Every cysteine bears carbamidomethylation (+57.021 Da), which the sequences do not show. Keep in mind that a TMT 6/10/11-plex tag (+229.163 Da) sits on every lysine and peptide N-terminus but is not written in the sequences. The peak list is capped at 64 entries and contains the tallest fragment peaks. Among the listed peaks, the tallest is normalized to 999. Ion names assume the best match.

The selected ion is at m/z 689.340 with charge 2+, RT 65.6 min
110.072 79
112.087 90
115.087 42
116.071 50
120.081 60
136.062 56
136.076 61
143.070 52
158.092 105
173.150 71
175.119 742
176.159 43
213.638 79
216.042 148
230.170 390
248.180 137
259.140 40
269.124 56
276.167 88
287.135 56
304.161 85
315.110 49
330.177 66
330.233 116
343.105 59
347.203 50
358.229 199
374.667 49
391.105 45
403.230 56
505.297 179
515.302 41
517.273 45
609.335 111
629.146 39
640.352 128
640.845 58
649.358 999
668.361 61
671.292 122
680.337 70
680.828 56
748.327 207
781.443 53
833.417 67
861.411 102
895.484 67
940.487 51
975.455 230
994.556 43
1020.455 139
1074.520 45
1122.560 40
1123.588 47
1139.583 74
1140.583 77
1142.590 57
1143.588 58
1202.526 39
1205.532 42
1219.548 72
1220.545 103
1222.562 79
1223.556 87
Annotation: 112.087 is immonium R-17; 120.081 is immonium F; 136.076 is immonium Y; 158.092 is y1-17; 175.119 is y1; 216.042 is immonium Y(ph); 230.170 is cleaved tag; 259.140 is y4(2+); 287.135 is y2-17; 304.161 is y2; 330.233 is a1; 358.229 is b1; 403.230 is y3; 505.297 is b2; 517.273 is y4; 640.352 is p-98(2+); 680.337 is p-18(2+); 680.828 is p-17(2+); 748.327 is b3; 833.417 is a4; 861.411 is b4; 975.455 is b5; 1020.455 is y7; 1074.520 is b6
Sequence: QFY(+79.97)INVER
Confidence: 99%
Modified residues: phosphorylation on Y3
Chemical formula: C57[13C]4H94N14[15N]O19P
Matched intensity: 49%
Cleavages seen: 7 of 7
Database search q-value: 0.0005
Residues the ladder does not order: none

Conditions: The sample was taken from Homo sapiens. The sample: strain: patient-derived xenograft line GBM84; material: glioblastoma xenograft tumour tissue; health: glioblastoma; method: TMT10plex labelling. Enzyme: trypsin. Fragmentation by HCD.